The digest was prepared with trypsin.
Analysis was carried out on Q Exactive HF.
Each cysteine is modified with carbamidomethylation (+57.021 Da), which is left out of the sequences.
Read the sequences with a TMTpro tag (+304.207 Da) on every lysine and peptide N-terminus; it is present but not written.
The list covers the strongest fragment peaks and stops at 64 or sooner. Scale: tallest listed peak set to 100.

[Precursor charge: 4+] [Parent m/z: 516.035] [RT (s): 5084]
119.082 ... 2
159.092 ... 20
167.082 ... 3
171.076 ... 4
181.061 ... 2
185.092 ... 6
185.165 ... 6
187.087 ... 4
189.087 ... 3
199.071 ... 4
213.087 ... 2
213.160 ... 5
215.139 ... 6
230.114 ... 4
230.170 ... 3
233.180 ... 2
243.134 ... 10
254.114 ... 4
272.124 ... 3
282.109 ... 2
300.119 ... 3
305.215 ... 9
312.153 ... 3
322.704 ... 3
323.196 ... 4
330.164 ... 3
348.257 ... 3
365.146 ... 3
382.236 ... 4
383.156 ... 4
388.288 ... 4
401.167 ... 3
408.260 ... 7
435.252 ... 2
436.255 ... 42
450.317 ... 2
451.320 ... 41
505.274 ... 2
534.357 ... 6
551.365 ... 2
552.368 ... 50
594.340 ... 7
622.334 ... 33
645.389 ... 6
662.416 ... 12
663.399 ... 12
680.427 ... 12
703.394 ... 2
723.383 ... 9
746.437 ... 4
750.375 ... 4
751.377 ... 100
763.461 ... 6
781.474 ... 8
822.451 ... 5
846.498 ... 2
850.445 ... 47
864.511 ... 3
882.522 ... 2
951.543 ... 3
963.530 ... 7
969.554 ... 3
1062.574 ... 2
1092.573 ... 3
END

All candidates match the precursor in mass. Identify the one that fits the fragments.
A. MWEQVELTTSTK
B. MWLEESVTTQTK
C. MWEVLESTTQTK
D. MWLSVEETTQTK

Choice C, MWEVLESTTQTK.

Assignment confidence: almost certain, 99%
Ion assignments:
159.092 → Imm-W
171.076 → int(ST-H2O)
185.165 → int(VL-CO)
189.087 → int(ST)
213.160 → int(VL)
215.139 → int(LE-CO)
230.114 → int(TQ)
243.134 → int(LE)
305.215 → intact tag
312.153 → int(LES-H2O)
330.164 → int(LES)
382.236 → y4-H2O++
408.260 → a1
436.255 → b1
451.320 → y1
534.357 → y2-H2O
552.368 → y2
594.340 → a2
622.334 → b2
662.416 → y3-H2O
663.399 → y3-NH3
680.427 → y3
723.383 → a3
751.377 → b3
763.461 → y4-H2O
781.474 → y4
822.451 → a4
850.445 → b4
864.511 → y5-H2O
882.522 → y5
951.543 → y6-H2O
963.530 → b5
969.554 → y6
1092.573 → b6